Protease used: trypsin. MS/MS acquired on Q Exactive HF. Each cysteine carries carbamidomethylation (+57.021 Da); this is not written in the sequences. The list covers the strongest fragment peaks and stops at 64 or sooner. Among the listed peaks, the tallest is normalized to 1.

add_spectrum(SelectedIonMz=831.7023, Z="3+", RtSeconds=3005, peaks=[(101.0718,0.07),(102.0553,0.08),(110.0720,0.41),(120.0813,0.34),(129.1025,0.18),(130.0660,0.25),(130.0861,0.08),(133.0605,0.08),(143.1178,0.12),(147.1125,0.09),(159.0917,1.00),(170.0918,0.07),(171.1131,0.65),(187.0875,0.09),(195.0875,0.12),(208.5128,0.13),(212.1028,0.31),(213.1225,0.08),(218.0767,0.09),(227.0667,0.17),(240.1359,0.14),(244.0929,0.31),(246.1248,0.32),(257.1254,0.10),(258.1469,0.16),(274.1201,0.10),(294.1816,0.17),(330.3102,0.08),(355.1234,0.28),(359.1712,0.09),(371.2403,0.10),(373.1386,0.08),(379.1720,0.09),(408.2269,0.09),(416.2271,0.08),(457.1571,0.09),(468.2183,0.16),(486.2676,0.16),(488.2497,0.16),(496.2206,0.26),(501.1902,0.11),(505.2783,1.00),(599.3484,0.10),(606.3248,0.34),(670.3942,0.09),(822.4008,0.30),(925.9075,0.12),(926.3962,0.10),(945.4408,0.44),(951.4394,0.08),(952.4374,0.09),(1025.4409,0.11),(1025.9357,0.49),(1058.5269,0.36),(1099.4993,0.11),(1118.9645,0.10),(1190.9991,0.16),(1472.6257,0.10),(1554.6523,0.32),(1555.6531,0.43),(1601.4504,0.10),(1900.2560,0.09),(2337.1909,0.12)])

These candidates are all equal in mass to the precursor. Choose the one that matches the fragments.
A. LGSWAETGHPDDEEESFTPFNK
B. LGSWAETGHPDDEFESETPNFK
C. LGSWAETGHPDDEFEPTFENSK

The answer is LGSWAETGHPDDEFESETPNFK, option B.

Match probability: 99%
Fragment matches:
* 102.0553 = imm(E)
* 110.0720 = imm(H)
* 120.0813 = imm(F)
* 129.1025 = y1-18
* 130.0861 = y1-17
* 143.1178 = a2
* 147.1125 = y1
* 159.0917 = imm(W)
* 171.1131 = b2
* 195.0875 = GH internal
* 212.1028 = PN internal
* 240.1359 = b3-18
* 246.1248 = SW-28 internal
* 258.1469 = b3
* 274.1201 = SW internal
* 294.1816 = y2
* 359.1712 = PNF internal
* 408.2269 = y3
* 457.1571 = PDDE internal
* 488.2497 = y4-17
* 505.2783 = y4
* 606.3248 = y5
* 822.4008 = y7
* 951.4394 = y8
* 952.4374 = y8 isotope
* 1025.4409 = y18^2+
* 1554.6523 = y13
* 1555.6531 = y13 isotope